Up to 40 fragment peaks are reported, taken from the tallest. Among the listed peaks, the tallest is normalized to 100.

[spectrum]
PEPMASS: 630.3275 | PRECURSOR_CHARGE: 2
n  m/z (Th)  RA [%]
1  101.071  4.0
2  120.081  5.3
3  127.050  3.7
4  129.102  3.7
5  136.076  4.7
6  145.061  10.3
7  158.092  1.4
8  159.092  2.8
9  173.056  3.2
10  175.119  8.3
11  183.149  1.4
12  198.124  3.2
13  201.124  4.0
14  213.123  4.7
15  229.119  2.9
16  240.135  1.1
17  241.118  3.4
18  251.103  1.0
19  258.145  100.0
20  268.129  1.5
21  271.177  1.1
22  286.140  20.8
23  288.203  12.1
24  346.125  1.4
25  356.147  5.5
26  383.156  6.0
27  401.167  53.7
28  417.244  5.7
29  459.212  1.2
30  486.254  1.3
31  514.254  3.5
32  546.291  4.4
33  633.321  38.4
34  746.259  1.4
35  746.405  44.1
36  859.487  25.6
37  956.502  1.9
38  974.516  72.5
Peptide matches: {"(+57.02)-DLDIISEELR": "fair", "D(+57.02)LDIISEELR": "speculative"}
Protein match: Obg-like ATPase 1 (BJF96_g7614, A0A2J8BWH0)
Protein positions: 143-152
Species: Verticillium dahliae
Precursor neutral mass: 1258.640 Da
Peak labels (top candidate):
a2	258.145
y8	974.516
b3	401.167
y6	746.405
y5	633.321
y7	859.487
b2	286.140
y2	288.203
a1	145.061
y1	175.119
b3-H2O	383.156
y3	417.244
y4	546.291
internal IS	201.124
b4	514.254
b1	173.056
internal LD	229.119
y8-H2O	956.502
b2-H2O	268.129
internal SEE	346.125
y1-NH3	158.092
a4	486.254
internal ISEE	459.212
y2-NH3	271.177

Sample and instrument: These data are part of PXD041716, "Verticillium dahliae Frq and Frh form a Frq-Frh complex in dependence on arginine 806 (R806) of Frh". Biological source: Verticillium dahliae JR2. Sample details: strain: JR2; material: mycelium; medium: simulated xylem medium; time: 2 days; extract: GFP pull-down eluate. The protein sample was treated with trypsin for digestion. The spectra were recorded on Q Exactive HF. Multiply charged fragments may be listed at their singly charged m/z, since the data were charge-deconvoluted.